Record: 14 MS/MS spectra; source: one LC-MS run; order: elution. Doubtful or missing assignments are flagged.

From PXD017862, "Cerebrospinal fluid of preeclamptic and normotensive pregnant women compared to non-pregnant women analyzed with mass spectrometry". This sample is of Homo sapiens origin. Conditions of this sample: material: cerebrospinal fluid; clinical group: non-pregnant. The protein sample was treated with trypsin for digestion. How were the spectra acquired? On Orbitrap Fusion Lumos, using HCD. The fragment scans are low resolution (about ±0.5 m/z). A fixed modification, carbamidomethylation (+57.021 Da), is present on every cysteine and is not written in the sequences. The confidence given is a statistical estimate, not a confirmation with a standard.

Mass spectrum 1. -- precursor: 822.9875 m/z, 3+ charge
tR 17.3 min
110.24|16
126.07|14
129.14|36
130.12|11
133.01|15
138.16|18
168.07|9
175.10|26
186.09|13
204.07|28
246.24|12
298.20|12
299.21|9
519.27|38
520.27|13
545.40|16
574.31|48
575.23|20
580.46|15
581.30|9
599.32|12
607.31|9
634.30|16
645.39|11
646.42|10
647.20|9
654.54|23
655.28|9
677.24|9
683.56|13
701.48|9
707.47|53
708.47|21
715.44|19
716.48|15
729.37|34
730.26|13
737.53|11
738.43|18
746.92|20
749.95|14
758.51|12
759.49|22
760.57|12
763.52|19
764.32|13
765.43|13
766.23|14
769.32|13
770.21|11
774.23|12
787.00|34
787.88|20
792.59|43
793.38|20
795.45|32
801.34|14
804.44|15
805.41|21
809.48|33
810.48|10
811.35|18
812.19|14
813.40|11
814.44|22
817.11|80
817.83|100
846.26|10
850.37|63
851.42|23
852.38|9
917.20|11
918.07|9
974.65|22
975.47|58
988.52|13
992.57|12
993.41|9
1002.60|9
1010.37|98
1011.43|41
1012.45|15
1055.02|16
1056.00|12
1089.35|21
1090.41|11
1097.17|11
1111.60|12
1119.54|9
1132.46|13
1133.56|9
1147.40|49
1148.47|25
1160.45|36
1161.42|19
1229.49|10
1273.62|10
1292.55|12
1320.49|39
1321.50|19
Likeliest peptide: CGEVRN[+0.9840]EENACHCSEDCLAR (90%)
Precursor error: -0.4 ppm; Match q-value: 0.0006
Assigned peaks: y1 = 175.10; y2 = 246.24; y4 = 519.27; y5 = 634.30; y7 = 850.37; y8 = 1010.37; y9 = 1147.40; y10 2+ = 654.54; y12 2+ = 746.92; y13 2+ = 811.35; b7 = 846.26; b9 = 1089.35; b9 2+ = 545.40; b10 = 1160.45; b11 = 1320.49; b12 2+ = 729.37; b13 2+ = 809.48; b17 2+ = 1055.02; b18 2+ = 1111.60; a1 = 133.01; y9 2+ or a5 = 574.31; parent-H2O 3+ = 817.11; y4 isotope = 520.27; y7 isotope = 851.42; b9 isotope = 1090.41; y9 isotope = 1148.47; b10 isotope = 1161.42; b11 isotope = 1321.50

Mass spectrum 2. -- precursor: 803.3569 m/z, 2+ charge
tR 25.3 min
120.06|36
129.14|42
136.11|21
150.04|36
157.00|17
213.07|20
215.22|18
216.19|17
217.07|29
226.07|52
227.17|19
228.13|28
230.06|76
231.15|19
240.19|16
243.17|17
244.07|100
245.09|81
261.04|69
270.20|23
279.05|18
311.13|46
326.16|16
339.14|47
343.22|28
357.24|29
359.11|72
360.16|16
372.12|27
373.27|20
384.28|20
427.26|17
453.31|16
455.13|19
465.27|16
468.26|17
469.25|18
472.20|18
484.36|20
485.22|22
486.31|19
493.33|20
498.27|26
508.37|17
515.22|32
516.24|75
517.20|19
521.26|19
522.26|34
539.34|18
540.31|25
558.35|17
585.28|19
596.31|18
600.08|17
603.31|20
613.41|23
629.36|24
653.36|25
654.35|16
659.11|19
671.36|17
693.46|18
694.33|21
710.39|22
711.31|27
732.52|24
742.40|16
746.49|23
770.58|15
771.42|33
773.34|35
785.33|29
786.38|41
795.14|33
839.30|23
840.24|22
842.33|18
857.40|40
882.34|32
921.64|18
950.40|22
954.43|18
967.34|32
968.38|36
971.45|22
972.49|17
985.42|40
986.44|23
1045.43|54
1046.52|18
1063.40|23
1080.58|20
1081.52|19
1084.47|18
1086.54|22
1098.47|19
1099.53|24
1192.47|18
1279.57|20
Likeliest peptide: ENIEKNEQINDEM (99%)
Precursor error: +0.3 ppm; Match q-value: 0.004
Assigned peaks: y1 = 150.04; y2 = 279.05; b2 = 244.07; b3 = 357.24; b7 = 857.40; b8 = 985.42; b9 = 1098.47; b2-H2O = 226.07; b3-H2O = 339.14; b4-H2O = 468.26; b4-NH3 = 469.25; b5-H2O = 596.31; b6-H2O = 710.39; b6-NH3 = 711.31; b7-H2O = 839.30; b8-NH3 = 968.38; b9-H2O = 1080.58; b8 isotope = 986.44

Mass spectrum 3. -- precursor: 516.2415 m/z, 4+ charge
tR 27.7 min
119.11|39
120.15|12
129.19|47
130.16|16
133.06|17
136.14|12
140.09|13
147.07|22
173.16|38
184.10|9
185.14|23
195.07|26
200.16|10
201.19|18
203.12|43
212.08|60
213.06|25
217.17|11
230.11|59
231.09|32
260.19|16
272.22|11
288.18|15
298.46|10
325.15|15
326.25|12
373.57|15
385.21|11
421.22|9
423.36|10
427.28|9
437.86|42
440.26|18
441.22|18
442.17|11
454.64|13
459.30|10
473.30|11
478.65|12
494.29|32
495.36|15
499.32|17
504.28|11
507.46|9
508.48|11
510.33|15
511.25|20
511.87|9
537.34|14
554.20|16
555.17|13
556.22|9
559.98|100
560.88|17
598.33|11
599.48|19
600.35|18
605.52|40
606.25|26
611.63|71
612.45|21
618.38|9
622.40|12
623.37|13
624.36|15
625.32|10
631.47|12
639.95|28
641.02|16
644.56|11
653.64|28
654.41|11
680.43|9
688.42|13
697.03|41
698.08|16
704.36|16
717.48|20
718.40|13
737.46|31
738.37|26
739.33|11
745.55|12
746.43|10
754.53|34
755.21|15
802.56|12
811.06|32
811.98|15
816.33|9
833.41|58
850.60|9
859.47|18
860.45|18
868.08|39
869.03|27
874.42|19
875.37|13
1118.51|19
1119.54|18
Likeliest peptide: TQPN[+0.9840]LDNCPFHDQPHLK (55%) / TQPNLDN[+0.9840]CPFHDQPHLK (25%) / TQ[+0.9840]PNLDNCPFHDQPHLK (5%)
The doubt is over which residue is modified.
Assigned peaks under the best match: y1 = 147.07; y2 = 260.19; y4 = 494.29; y5 = 622.40; y6 = 737.46; y7 = 874.42; y7 2+ = 437.86; y8 2+ = 511.25; y9 = 1118.51; y9 2+ = 559.98; y10 2+ = 639.95; y11 2+ = 697.03; y12 2+ = 754.53; y13 2+ = 811.06; y15 3+ = 611.63; b2 = 230.11; b14 2+ = 833.41; y1-H2O = 129.19; b2-H2O = 212.08; y7 isotope = 875.37

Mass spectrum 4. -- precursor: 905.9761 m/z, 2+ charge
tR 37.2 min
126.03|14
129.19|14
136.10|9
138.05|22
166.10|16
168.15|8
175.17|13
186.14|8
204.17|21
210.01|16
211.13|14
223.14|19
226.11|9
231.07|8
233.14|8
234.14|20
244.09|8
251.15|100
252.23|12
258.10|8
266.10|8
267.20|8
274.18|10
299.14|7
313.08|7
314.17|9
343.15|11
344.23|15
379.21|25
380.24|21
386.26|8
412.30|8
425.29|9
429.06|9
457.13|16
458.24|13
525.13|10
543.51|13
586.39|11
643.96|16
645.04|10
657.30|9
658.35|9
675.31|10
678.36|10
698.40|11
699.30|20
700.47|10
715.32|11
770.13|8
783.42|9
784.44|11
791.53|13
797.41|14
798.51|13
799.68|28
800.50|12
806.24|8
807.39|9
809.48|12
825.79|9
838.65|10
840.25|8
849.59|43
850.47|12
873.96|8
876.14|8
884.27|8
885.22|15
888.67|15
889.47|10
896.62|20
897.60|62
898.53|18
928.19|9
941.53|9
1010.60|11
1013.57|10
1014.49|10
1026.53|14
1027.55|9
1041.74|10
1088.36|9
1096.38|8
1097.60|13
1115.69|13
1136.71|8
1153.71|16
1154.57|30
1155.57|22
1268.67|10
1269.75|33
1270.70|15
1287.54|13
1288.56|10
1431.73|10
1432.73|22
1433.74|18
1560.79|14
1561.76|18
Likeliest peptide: LHQYDGSIVVIQ[+0.9840]NPAR (65%) / LHQ[+0.9840]YDGSIVVIQNPAR (15%) / LHQYDGSIVVIQN[+0.9840]PAR (5%)
The doubt is over which residue is modified.
Assigned peaks under the best match: y1 = 175.17; y3 = 343.15; y4 = 457.13; y5 = 586.39; y6 = 699.30; y8 = 897.60; y9 = 1010.60; y10 = 1097.60; y11 = 1154.57; y12 = 1269.75; y13 = 1432.73; y14 = 1560.79; y15 2+ = 849.59; b2 = 251.15; b3 = 379.21; b5 = 657.30; b9 = 1013.57; b2-H2O = 233.14; b4-NH3 = 525.13; b7-NH3 = 784.44; a2 = 223.14; b7-H2O or b14 2+ = 783.42; imm Y = 136.10; y6 isotope = 700.47; y8 isotope = 898.53; y11 isotope = 1155.57; y12 isotope = 1270.70; y13 isotope = 1433.74

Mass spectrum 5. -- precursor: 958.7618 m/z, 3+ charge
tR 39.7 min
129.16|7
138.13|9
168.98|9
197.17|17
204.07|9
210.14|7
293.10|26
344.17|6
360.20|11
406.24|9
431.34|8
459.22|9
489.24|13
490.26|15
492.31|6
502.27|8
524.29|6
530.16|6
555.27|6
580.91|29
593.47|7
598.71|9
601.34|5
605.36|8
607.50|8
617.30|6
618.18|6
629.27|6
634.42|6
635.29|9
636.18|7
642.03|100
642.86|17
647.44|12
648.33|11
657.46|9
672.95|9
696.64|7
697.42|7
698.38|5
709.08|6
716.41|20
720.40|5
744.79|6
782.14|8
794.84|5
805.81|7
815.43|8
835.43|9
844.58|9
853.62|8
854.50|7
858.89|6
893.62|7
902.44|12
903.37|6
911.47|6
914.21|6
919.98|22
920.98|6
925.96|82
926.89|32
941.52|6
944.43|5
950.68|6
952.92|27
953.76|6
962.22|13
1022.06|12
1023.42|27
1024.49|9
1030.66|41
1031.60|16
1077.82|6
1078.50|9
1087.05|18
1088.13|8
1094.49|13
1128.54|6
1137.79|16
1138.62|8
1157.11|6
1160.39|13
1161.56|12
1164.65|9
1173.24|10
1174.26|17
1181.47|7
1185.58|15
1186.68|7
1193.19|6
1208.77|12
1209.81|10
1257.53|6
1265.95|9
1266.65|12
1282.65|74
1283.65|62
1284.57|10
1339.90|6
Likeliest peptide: VPFDAATLHTSTAMAAQ[+0.9840]HGMDDDGTGQK (90%)
Precursor error: +1.4 ppm; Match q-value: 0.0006
Assigned peaks: y2 2+ = 138.13; y5 = 490.26; y6 = 605.36; y7 = 720.40; y8 = 835.43; y10 = 1023.42; y11 = 1160.39; y11 2+ = 580.91; y14 2+ = 716.41; y15 2+ = 782.14; y18 2+ = 911.47; y19 2+ = 962.22; y19 3+ = 642.03; y20 2+ = 1030.66; y21 2+ = 1087.05; y22 2+ = 1137.79; y23 2+ = 1173.24; y24 2+ = 1208.77; y25 2+ = 1265.95; y25 3+ = 844.58; y27 3+ = 925.96; b2 = 197.17; b3 = 344.17; b4 = 459.22; b5 = 530.16; b6 = 601.34; b8 = 815.43; b23 2+ = 1193.19; y1-H2O = 129.16; y17-H2O 2+ = 858.89; y18-H2O 2+ = 902.44; y22-H2O 2+ = 1128.54; a5 = 502.27; y10 isotope = 1024.49; y11 isotope = 1161.56

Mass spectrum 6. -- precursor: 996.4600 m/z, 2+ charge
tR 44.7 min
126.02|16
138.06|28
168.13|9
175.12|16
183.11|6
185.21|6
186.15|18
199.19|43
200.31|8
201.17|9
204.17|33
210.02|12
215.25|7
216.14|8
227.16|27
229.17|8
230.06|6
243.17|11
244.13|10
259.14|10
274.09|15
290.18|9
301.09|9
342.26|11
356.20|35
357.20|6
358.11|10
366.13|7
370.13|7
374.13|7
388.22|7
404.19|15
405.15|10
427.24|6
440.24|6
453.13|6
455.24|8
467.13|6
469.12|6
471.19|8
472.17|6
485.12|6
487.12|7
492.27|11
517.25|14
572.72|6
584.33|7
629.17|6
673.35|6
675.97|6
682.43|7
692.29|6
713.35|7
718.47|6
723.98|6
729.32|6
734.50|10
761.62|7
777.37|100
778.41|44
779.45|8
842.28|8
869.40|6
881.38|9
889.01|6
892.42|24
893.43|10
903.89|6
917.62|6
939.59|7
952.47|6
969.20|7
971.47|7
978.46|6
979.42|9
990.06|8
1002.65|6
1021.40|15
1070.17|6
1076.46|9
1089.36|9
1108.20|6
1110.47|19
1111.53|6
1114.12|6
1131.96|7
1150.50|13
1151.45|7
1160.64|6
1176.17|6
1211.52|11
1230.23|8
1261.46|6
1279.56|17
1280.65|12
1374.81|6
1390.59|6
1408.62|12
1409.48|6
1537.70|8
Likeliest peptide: IIEVEEEQ[+0.9840]EDPYLNDR (99%)
Precursor error: +2.4 ppm; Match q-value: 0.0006
Assigned peaks: y1 = 175.12; y2 = 290.18; y3 = 404.19; y4 = 517.25; y6 = 777.37; y7 = 892.42; y8 = 1021.40; y9 = 1150.50; y10 = 1279.56; y11 = 1408.62; y12 = 1537.70; b2 = 227.16; b3 = 356.20; b4 = 455.24; b5 = 584.33; b6 = 713.35; b7 = 842.28; b8 = 971.47; y10-H2O = 1261.46; y11-H2O = 1390.59; a2 = 199.19; a4 = 427.24; b3 isotope = 357.20; y6 isotope = 778.41; y7 isotope = 893.43; y9 isotope = 1151.45; y10 isotope = 1280.65; y11 isotope = 1409.48

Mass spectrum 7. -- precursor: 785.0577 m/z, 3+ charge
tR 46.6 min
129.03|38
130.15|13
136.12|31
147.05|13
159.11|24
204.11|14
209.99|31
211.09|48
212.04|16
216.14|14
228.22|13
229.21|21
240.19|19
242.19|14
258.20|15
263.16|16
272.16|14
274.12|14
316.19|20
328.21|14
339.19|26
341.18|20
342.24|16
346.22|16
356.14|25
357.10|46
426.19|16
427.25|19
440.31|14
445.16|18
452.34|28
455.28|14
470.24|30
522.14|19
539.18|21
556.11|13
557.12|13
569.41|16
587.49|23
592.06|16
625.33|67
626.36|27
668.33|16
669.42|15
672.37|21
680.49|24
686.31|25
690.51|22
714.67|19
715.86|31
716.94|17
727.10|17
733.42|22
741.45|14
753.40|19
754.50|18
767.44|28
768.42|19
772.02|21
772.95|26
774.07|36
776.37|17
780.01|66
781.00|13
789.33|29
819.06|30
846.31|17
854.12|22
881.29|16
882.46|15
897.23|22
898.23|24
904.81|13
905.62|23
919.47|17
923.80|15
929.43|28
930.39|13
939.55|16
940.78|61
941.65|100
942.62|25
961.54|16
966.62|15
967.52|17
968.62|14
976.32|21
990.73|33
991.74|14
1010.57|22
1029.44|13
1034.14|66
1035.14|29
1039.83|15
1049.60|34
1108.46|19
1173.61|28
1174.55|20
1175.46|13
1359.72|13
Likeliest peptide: ASQSVSSYLAWYQQ[+0.9840]KPGQAPR (60%) / ASQSVSSYLAWYQ[+0.9840]QKPGQAPR (30%) / ASQSVSSYLAWYQQKPGQ[+0.9840]APR (10%)
The doubt is over which residue is modified.
Assigned peaks under the best match: y2 = 272.16; y6 = 625.33; y7 = 753.40; y9 = 1010.57; y10 = 1173.61; y10 2+ = 587.49; y11 = 1359.72; y11 2+ = 680.49; y12 2+ = 715.86; y14 2+ = 854.12; y16 2+ = 940.78; y17 2+ = 990.73; y18 2+ = 1034.14; b12 2+ = 672.37; b4-H2O = 356.14; b4-NH3 = 357.10; b5-H2O = 455.28; imm Y = 136.12; y6 isotope = 626.36; y10 isotope = 1174.55

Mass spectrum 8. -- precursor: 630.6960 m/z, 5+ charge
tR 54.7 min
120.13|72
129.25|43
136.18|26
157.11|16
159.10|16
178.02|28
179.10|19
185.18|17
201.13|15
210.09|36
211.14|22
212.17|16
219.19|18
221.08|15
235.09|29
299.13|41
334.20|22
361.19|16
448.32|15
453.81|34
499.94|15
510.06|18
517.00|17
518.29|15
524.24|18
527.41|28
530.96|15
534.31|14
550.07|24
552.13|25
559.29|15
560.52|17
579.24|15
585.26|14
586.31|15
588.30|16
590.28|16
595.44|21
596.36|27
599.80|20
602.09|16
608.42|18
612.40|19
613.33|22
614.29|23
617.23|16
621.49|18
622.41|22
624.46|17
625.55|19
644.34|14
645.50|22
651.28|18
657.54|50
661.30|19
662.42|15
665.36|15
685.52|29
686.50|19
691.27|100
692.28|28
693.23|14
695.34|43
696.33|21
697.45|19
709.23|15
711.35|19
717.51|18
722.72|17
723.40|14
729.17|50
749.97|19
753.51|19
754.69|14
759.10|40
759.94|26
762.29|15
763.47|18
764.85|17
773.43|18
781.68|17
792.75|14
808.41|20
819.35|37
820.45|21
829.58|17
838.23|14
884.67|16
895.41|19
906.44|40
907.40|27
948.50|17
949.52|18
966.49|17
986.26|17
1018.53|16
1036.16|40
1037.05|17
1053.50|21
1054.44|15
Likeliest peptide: unknown

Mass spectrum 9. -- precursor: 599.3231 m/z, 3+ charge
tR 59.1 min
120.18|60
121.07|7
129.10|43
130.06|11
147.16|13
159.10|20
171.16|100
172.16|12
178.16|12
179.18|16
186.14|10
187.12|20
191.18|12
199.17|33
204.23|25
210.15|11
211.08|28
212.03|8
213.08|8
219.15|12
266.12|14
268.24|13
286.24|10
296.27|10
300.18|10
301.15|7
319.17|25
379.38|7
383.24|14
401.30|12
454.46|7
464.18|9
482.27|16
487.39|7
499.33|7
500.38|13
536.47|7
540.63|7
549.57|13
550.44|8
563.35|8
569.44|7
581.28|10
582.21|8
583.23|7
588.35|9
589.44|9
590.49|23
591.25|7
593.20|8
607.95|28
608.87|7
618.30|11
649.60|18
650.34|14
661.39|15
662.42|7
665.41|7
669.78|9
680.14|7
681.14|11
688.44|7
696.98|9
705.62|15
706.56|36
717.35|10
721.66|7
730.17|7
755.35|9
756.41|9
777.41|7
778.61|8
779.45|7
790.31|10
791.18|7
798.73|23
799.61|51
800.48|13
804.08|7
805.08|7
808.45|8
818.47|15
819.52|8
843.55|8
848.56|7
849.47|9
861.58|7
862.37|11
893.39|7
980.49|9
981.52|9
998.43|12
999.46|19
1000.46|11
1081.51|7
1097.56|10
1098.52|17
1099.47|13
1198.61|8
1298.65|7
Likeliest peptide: VVSVLTVVHQ[+0.9840]DWLN[+0.9840]GK (95%)
Precursor error: -2.3 ppm; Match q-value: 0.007
Assigned peaks: y1 = 147.16; y2 = 204.23; y3 = 319.17; y5 = 618.30; y7 = 862.37; y8 = 999.46; y8 2+ = 500.38; y9 = 1098.52; y11 = 1298.65; y12 2+ = 706.56; y14 2+ = 799.61; b2 = 199.17; b3 = 286.24; y1-H2O = 129.10; y2-H2O = 186.14; y2-NH3 = 187.12; y9-NH3 = 1081.51; b3-H2O = 268.24; a2 = 171.16; imm W = 159.10; y8 isotope = 1000.46; y9 isotope = 1099.47

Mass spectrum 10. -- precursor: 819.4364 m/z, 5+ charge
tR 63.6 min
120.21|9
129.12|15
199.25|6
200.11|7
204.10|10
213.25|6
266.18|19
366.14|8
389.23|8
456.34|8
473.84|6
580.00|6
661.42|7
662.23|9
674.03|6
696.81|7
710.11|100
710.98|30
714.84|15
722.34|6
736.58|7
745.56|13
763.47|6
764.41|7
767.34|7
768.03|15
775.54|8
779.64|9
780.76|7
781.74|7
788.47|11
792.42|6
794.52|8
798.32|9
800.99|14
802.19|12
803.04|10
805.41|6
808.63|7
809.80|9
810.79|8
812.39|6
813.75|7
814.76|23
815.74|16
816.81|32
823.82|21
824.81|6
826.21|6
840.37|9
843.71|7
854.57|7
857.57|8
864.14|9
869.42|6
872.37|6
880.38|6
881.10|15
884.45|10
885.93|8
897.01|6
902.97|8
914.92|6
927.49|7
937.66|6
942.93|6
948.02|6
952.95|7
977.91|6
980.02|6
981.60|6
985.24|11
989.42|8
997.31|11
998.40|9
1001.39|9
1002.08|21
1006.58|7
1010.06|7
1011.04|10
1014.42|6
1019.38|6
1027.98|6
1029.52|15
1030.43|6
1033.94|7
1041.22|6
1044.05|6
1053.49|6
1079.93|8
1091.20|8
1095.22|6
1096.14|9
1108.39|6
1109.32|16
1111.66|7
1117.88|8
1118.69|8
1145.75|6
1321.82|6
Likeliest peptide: HKPWLEPTYHGIVTEN[+0.9840]DNTVLLDPPLIALDKDAPLR selected as M+1 (80%) / HKPWLEPTYHGIVTENDN[+0.9840]TVLLDPPLIALDKDAPLR selected as M+1 (10%)
Assigned peaks under the best match: y4 = 456.34; y8 = 927.49; y10 = 1111.66; y12 = 1321.82; y13 2+ = 710.11; b2 = 266.18; b5 = 662.23; b8 = 989.42; b19 2+ = 1117.88; b19 3+ = 745.56

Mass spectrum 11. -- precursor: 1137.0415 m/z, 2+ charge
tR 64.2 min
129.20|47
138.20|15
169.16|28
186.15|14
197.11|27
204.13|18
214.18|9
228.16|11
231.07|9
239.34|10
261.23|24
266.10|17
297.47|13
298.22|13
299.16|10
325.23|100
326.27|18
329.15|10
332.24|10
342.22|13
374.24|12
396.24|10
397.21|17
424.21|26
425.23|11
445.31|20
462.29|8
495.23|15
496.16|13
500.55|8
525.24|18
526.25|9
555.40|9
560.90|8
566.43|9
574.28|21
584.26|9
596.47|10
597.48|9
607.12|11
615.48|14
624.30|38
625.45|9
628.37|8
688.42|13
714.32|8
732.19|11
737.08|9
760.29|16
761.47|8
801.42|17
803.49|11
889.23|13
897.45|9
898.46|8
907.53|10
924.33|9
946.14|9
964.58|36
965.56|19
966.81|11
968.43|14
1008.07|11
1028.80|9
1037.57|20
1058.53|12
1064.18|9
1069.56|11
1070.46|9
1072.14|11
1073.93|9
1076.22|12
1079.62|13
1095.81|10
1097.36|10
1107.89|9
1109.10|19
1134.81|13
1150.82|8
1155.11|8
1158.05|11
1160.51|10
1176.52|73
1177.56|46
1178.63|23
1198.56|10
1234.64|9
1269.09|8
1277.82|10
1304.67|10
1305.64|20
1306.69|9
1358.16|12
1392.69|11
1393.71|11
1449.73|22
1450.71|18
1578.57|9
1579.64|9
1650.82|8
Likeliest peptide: AQ[+0.9840]PVQVAEGSEPDGFWEALGGK (55%) / AQPVQ[+0.9840]VAEGSEPDGFWEALGGK (40%)
The doubt is over which residue is modified.
Assigned peaks under the best match: y2 = 204.13; y3 = 261.23; y4 = 374.24; y5 = 445.31; y6 = 574.28; y7 = 760.29; y8 = 907.53; y9 = 964.58; y11 = 1176.52; y12 = 1305.64; y13 = 1392.69; y14 = 1449.73; y15 = 1578.57; b3 = 298.22; b4 = 397.21; b5 = 525.24; b6 = 624.30; b10 = 968.43; y1-H2O = 129.20; y2-H2O = 186.15; a11 = 1069.56; b6 isotope = 625.45; y7 isotope = 761.47; y9 isotope = 965.56; y11 isotope = 1177.56; y12 isotope = 1306.69; y13 isotope = 1393.71; y14 isotope = 1450.71; y15 isotope = 1579.64

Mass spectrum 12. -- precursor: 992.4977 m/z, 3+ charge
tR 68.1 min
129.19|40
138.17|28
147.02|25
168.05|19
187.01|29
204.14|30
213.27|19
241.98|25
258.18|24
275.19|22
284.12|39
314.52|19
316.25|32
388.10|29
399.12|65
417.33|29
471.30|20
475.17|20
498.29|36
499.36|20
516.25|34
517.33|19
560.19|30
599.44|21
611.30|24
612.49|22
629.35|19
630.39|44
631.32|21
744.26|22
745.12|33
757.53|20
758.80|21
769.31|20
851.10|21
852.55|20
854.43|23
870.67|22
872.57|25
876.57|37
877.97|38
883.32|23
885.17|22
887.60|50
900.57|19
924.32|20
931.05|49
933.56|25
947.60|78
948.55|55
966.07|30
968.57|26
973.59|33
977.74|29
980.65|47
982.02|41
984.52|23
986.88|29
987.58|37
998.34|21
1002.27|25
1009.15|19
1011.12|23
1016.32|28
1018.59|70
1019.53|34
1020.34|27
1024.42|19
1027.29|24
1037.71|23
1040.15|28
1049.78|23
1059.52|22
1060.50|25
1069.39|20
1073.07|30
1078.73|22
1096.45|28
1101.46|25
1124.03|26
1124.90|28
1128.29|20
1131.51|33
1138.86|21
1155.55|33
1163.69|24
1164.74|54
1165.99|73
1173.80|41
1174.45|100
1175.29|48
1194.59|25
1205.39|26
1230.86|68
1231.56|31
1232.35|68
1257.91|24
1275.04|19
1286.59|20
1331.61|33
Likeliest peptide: ADQ[+0.9840]TVLTEDEKKELENLAAMDLELQK (98%)
Precursor error: +0.7 ppm; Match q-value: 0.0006
Assigned peaks: y1 = 147.02; y2 = 275.19; y2 2+ = 138.17; y4 = 517.33; y5 = 630.39; y7 = 876.57; y8 = 947.60; y9 = 1018.59; y20 2+ = 1174.45; y21 2+ = 1230.86; y23 3+ = 887.60; b3 = 316.25; b4 = 417.33; b5 = 516.25; b6 = 629.35; b11 = 1231.56; b13 2+ = 745.12; b21 2+ = 1173.80; y1-H2O = 129.19; y2-NH3 = 258.18; b5-H2O = 498.29; b21-H2O 2+ = 1164.74; parent-H2O 3+ = 986.88; y5 isotope = 631.32; y8 isotope = 948.55; y9 isotope = 1019.53

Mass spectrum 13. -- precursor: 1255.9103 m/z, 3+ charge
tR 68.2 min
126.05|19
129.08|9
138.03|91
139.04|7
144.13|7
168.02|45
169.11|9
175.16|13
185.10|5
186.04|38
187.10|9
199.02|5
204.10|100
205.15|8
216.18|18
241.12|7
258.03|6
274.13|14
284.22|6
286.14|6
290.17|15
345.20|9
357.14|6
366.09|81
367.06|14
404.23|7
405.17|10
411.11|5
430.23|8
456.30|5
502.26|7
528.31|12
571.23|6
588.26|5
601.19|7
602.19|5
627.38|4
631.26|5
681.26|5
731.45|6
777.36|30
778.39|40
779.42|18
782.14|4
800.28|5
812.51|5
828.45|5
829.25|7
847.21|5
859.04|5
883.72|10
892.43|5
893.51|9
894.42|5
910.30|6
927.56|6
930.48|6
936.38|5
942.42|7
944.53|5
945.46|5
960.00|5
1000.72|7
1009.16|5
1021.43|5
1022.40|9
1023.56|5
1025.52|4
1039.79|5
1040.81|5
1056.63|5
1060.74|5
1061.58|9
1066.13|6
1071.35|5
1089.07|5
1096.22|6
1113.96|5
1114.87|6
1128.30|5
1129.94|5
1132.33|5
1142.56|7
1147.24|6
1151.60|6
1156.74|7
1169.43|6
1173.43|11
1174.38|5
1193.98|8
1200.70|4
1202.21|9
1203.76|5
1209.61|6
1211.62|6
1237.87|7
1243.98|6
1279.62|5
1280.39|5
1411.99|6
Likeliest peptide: SQETGDLDVGGLQETDKIIEVEEEQEDPYLN[+0.9840]DR selected as M+1 (80%)
Assigned peaks: y1 = 175.16; y2 = 290.17; y3 = 405.17; y5 = 681.26; y6 = 778.39; y7 = 893.51; y8 = 1022.40; y10 = 1279.62; y14 2+ = 883.72; b2 = 216.18; b3 = 345.20; b7 = 731.45; b7 2+ = 366.09; b9 = 945.46; b19 2+ = 1000.72; y6 isotope = 779.42; y7 isotope = 894.42; y8 isotope = 1023.56

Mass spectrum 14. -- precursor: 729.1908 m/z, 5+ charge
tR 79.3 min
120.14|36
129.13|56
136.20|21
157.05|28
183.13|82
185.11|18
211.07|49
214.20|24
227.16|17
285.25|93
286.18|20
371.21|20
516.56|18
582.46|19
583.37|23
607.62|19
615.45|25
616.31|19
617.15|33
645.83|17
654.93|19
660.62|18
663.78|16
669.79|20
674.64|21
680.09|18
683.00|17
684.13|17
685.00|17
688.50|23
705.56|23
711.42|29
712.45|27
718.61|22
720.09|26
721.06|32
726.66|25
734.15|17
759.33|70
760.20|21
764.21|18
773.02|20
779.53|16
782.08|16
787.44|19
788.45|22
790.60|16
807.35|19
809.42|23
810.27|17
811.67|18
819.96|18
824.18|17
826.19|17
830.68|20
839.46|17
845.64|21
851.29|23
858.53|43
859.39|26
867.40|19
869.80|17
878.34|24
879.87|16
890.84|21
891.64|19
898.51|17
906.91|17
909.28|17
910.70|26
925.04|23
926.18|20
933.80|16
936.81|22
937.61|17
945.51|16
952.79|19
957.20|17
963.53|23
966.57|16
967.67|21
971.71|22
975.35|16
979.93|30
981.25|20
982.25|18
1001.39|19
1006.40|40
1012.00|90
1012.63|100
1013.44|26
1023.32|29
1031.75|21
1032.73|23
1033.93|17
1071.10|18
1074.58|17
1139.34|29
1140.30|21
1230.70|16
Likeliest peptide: GVQIPLPEGINFVHEVVTNHAGFLTIGADLHFAK selected as M+1 (55%) / GVQIPLPEGINFVHEVVTN[+0.9840]HAGFLTIGADLHFAK (15%) / GVQIPLPEGIN[+0.9840]FVHEVVTNHAGFLTIGADLHFAK (5%)
Assigned peaks under the best match: y3 2+ = 183.13; y5 = 615.45; y8 = 858.53; y9 = 971.71; y19 2+ = 1006.40; y21 2+ = 1139.34; y28 3+ = 1012.00; b2 = 157.05; b3 = 285.25; b7 = 705.56; b7-NH3 = 688.50; a2 or y1-H2O = 129.13; imm F = 120.14; y8 isotope = 859.39